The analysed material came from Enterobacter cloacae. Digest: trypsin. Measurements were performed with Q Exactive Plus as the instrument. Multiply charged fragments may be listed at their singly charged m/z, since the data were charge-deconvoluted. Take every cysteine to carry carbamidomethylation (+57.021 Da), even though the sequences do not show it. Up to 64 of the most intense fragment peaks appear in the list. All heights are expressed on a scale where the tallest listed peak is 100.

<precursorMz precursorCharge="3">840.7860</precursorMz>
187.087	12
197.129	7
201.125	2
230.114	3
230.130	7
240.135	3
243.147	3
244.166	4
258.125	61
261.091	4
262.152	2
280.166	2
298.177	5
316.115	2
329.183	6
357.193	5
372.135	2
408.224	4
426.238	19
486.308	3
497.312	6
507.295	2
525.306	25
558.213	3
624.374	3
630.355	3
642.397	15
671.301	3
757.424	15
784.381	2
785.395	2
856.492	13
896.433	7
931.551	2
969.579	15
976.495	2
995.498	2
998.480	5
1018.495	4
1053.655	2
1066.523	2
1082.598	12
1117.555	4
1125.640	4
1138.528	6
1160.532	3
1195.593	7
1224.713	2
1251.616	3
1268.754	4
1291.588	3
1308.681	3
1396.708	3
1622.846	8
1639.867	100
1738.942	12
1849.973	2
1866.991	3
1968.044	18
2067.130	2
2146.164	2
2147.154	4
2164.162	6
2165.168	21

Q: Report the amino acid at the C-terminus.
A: Lysine, i.e. K.

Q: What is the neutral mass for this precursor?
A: It comes to 2519.336 Da, via (m/z − 1.00728) × 3.

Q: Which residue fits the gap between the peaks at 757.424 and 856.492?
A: The peaks are 99.068 apart, matching valine (V) with residue mass 99.068.

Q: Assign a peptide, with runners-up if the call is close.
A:
1. AWVPVTQVPNCWLLVDGVNKPK (0.99)

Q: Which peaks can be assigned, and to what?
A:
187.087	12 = none
197.129	7 = internal VP
201.125	2 = internal VT
230.114	3 = internal TQ
230.130	7 = a2
240.135	3 = none
243.147	3 = internal NK
244.166	4 = y2
258.125	61 = b2
261.091	4 = none
262.152	2 = none
280.166	2 = internal PVT-H2O
298.177	5 = internal PVT
316.115	2 = none
329.183	6 = internal VTQ
357.193	5 = b3
372.135	2 = internal PNC
408.224	4 = none
426.238	19 = internal PVTQ
486.308	3 = y4
497.312	6 = none
507.295	2 = none
525.306	25 = internal PVTQV
558.213	3 = internal PNCW
624.374	3 = none
630.355	3 = none
642.397	15 = y6
671.301	3 = internal PNCWL
757.424	15 = y7
784.381	2 = internal PNCWLL
785.395	2 = none
856.492	13 = y8
896.433	7 = none
931.551	2 = none
969.579	15 = y9
976.495	2 = none
995.498	2 = none
998.480	5 = none
1018.495	4 = none
1053.655	2 = none
1066.523	2 = none
1082.598	12 = y19²⁺
1117.555	4 = none
1125.640	4 = none
1138.528	6 = none
1160.532	3 = none
1195.593	7 = none
1224.713	2 = none
1251.616	3 = none
1268.754	4 = y11
1291.588	3 = none
1308.681	3 = none
1396.708	3 = none
1622.846	8 = y14-NH3
1639.867	100 = y14
1738.942	12 = y15
1849.973	2 = y16-NH3
1866.991	3 = y16
1968.044	18 = y17
2067.130	2 = y18
2146.164	2 = y19-H2O
2147.154	4 = y19-NH3
2164.162	6 = y19
2165.168	21 = none

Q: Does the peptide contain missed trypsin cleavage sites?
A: Count: 0.